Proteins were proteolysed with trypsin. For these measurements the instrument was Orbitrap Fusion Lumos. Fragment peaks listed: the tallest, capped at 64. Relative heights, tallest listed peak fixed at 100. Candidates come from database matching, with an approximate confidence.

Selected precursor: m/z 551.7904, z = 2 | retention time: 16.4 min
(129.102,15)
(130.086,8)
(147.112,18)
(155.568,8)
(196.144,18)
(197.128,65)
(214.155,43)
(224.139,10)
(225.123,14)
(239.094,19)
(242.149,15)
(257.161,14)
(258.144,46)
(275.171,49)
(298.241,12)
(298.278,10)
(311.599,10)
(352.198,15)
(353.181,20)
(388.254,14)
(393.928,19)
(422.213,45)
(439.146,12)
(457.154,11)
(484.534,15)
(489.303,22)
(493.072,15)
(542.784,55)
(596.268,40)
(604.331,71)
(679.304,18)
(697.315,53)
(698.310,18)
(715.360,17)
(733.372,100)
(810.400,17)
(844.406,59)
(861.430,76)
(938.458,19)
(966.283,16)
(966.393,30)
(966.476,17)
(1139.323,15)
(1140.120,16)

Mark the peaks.
  733.372 y6
  861.430 y7
  604.331 y5
  844.406 y7-17
  542.784 parent-18(2+)
  697.315 b6-18
  275.171 y2
  258.144 y2-17
  422.213 y7-18(2+)
  214.155 a2
  596.268 b5-18
  489.303 y4
  353.181 b3-17
  938.458 b8-18
  147.112 y1
  810.400 b7-18
  715.360 y6-18
  129.102 y1-18
  352.198 b3-18
  242.149 b2
  225.123 b2-17
  388.254 y3
  257.161 y2-18
  224.139 b2-18
  130.086 y1-17

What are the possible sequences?
  QLQEDTIQK (99%)

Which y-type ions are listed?
y1, y2, y3, y4, y5, y6 and y7.

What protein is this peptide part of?
Flagellar outer dynein arm-docking complex protein (SS50377_19062, V6LAU6), residues 464 to 472.